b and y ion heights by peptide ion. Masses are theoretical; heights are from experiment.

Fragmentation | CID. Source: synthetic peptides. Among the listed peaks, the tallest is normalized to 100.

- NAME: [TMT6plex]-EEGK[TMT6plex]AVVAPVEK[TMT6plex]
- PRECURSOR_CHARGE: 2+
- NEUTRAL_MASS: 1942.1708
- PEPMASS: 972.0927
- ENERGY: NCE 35
359.213 = 4% <b1+>
376.276 = 23% <y1+>
488.255 = 10% <b2+>
505.318 = 17% <y2+>
536.824 = 6% <b6++>
545.277 = 2% <b3+>
586.358 = 9% <b7++>
604.387 = 2% <y3+>
621.877 = 9% <b8++>
670.403 = 2% <b9++>
699.958 = 9% <y9++>
701.440 = 100% <y4+>
719.937 = 8% <b10++>
728.469 = 26% <y10++>
772.477 = 71% <y5+>
784.458 = 12% <b11++>
792.990 = 39% <y11++>
871.545 = 36% <y6+>
902.535 = 35% <b4+>
973.572 = 9% <b5+>
1041.651 = 21% <y8+>
1072.640 = 49% <b6+>
1171.709 = 67% <b7+>
1242.746 = 77% <b8+>
1339.799 = 1% <b9+>
1398.908 = 2% <y9+>
1438.867 = 11% <b10+>
1455.930 = 11% <y10+>
1567.910 = 20% <b11+>
1584.973 = 5% <y11+>
//

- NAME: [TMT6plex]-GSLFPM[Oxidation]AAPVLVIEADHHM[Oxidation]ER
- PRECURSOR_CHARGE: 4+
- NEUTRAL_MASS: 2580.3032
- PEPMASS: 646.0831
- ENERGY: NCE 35
363.161 = 4% <y5++>
451.197 = 2% <y3+>
456.193 = 3% <y7++>
487.308 = 6% <b3+>
488.914 = 1% <y12+++>
521.265 = 10% <y13+++>
544.944 = 3% <y14+++>
568.623 = 1% <y15+++>
577.256 = 2% <y9++>
588.256 = 4% <y4+>
617.634 = 3% <y16+++>
626.791 = 5% <y10++>
634.376 = 100% <b4+>
683.333 = 4% <y11++>
699.008 = 4% <y18+++>
725.315 = 3% <y5+>
732.867 = 2% <y12++>
781.393 = 65% <y13++>
816.912 = 14% <y14++>
840.342 = 2% <y6+>
852.430 = 25% <y15++>
911.379 = 2% <y7+>
925.948 = 7% <y16++>
974.474 = 13% <y17++>
1020.539 = 2% <b8+>
1040.421 = 2% <y8+>
1153.505 = 1% <y9+>
//

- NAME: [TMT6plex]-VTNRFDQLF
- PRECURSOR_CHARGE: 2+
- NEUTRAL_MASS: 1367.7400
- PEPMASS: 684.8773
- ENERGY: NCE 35
329.239 = 5% <b1+>
350.719 = 4% <b4++>
424.253 = 2% <b5++>
430.286 = 2% <b2+>
481.766 = 100% <b6++>
544.329 = 2% <b3+>
545.796 = 32% <b7++>
602.338 = 25% <b8++>
825.425 = 1% <y6+>
939.468 = 2% <y7+>
962.526 = 5% <b6+>
1040.516 = 9% <y8+>
1090.584 = 2% <b7+>
//

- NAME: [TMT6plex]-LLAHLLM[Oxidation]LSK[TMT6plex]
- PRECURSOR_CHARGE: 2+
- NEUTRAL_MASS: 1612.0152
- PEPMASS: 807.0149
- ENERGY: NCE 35
343.254 = 41% <b1+>
376.276 = 55% <y1+>
445.805 = 6% <b6++>
456.338 = 58% <b2+>
463.308 = 34% <y2+>
475.301 = 2% <y6++>
519.323 = 3% <b7++>
527.375 = 78% <b3+>
543.831 = 3% <y7++>
575.865 = 5% <b8++>
576.392 = 38% <y3+>
579.349 = 5% <y8++>
619.381 = 14% <b9++>
635.891 = 11% <y9++>
664.434 = 70% <b4+>
723.427 = 27% <y4+>
777.518 = 100% <b5+>
836.511 = 47% <y5+>
890.602 = 58% <b6+>
949.595 = 30% <y6+>
1037.638 = 12% <b7+>
1086.654 = 61% <y7+>
1150.722 = 14% <b8+>
1157.691 = 25% <y8+>
1237.754 = 14% <b9+>
1270.775 = 19% <y9+>
//

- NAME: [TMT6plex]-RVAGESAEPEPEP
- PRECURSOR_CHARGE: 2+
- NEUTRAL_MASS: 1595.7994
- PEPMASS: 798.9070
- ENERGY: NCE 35
342.166 = 9% <y3+>
386.271 = 1% <b1+>
450.759 = 1% <b7++>
515.280 = 10% <b8++>
556.377 = 1% <b3+>
563.806 = 5% <b9++>
568.261 = 9% <y5+>
628.328 = 34% <b10++>
676.854 = 11% <b11++>
741.375 = 100% <b12++>
742.441 = 10% <b5+>
768.341 = 1% <y7+>
829.473 = 1% <b6+>
900.510 = 5% <b7+>
1029.553 = 44% <b8+>
1126.605 = 2% <b9+>
1255.648 = 30% <b10+>
1481.743 = 3% <b12+>
//

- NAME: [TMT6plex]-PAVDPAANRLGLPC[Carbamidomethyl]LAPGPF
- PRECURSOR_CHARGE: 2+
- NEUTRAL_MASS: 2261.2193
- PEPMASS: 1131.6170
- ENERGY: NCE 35
398.260 = 5% <b2+>
417.213 = 7% <y4+>
488.250 = 2% <y5+>
497.328 = 6% <b3+>
612.355 = 62% <b4+>
702.912 = 1% <b12++>
780.445 = 2% <b6+>
831.453 = 3% <b14++>
851.482 = 2% <b7+>
858.418 = 8% <y8+>
887.995 = 14% <b15++>
923.514 = 49% <b16++>
965.525 = 2% <b8+>
971.502 = 4% <y9+>
1000.551 = 11% <b18++>
1028.523 = 2% <y10+>
1049.078 = 7% <b19++>
1121.626 = 1% <b9+>
1234.711 = 11% <b10+>
1291.732 = 2% <b11+>
1297.708 = 2% <y12+>
1404.816 = 18% <b12+>
1411.751 = 3% <y13+>
1482.789 = 3% <y14+>
1650.878 = 100% <y16+>
1765.905 = 8% <y17+>
1774.984 = 5% <b15+>
1846.021 = 23% <b16+>
1864.974 = 3% <y18+>
//

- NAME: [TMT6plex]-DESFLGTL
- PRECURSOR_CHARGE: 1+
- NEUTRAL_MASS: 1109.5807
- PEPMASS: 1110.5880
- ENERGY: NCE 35
345.197 = 10% <b1+>
474.240 = 17% <b2+>
561.272 = 24% <b3+>
708.340 = 76% <b4+>
821.424 = 100% <b5+>
878.446 = 56% <b6+>
979.493 = 59% <b7+>
//

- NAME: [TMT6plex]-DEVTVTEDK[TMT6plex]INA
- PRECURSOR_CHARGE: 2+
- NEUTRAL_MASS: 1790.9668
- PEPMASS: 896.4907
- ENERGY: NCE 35
345.197 = 18% <b1+>
474.240 = 39% <b2+>
573.308 = 26% <b3+>
674.440 = 100% <y4+>
724.396 = 6% <y11++>
738.403 = 69% <b9++>
773.424 = 28% <b5+>
789.467 = 17% <y5+>
794.945 = 69% <b10++>
851.967 = 99% <b11++>
874.472 = 22% <b6+>
918.509 = 11% <y6+>
1003.515 = 13% <b7+>
1019.557 = 44% <y7+>
1118.625 = 94% <y8+>
1219.673 = 36% <y9+>
1318.742 = 18% <y10+>
1447.784 = 11% <y11+>
//